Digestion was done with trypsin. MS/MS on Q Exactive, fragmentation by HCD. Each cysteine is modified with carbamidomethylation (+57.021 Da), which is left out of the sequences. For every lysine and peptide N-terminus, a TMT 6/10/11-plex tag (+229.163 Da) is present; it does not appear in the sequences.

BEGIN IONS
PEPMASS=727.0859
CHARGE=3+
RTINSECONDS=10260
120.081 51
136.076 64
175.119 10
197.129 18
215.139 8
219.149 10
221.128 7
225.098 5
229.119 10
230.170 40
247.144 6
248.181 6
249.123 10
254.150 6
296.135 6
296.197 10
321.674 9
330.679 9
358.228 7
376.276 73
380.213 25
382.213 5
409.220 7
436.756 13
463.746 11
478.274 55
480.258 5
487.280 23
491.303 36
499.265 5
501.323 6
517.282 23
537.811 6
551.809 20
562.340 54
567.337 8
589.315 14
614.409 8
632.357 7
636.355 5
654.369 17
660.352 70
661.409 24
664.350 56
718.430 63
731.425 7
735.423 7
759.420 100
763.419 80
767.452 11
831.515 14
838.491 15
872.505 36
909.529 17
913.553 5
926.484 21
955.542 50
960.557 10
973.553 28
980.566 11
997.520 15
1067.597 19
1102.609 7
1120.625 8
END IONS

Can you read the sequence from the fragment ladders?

In neutral form, the 3+ precursor at m/z 727.0859 has a mass of 2178.236 Da.

y ions, from the C-terminus, starting at water plus a proton (19.018):
y1 376.276: +357.258 = K(+229.16)
y2 491.303: +115.027 = D
y3 562.340: +71.037 = A
y4 661.409: +99.069 = V
y5 718.430: +57.021 = G
y6 831.515: +113.085 = L/I
y7 960.557: +129.042 = E
Whole peptide (MH+) minus the last y ion: 1218.69 = a stretch that the mass alone does not identify

b fragments, read from the N-terminus, starting with one proton (1.007):
b1 358.228: +357.221 = Q with the terminal +229.16
b? 589.315: +231.087 = possibly A + C(+57.02) (order not shown)
b? 660.352: +71.037 = A
b? 759.420: +99.068 = V
b? 872.505: +113.085 = L/I
b? 973.553: +101.048 = T
b? 1120.625: +147.072 = F

Between the cleavages of b 1120.625 and y 960.557, by the precursor mass: 99.07 = V

Partial sequence: Q[231.087]AVLTFVELGVADK. Each L may be isoleucine.

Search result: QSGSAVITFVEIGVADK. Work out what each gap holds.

SGS weighs 231.086, for the gap of 231.087.
Whole peptide: calculated 2178.230 Da, measured 2178.236.

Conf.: near certain, 99%
Annotation: 120.081 (F immonium) | 197.129 (internal-IT-H2O) | 215.139 (internal-IT) | 219.149 (internal-FV-CO) | 221.128 (internal-TF-CO) | 229.119 (internal-VE) | 230.170 (cleaved tag) | 247.144 (internal-FV) | 249.123 (internal-TF) | 358.228 (b1+) | 376.276 (y1+) | 491.303 (y2+) | 562.340 (y3+) | 589.315 (b4+) | 632.357 (a5+) | 654.369 (y10++) | 660.352 (b5+) | 661.409 (y4+) | 718.430 (y5+) | 731.425 (a6+) | 759.420 (b6+) | 831.515 (y6+) | 872.505 (b7+) | 955.542 (b8-H2O+) | 960.557 (y7+) | 973.553 (b8+) | 1102.609 (b9-H2O+) | 1120.625 (b9+)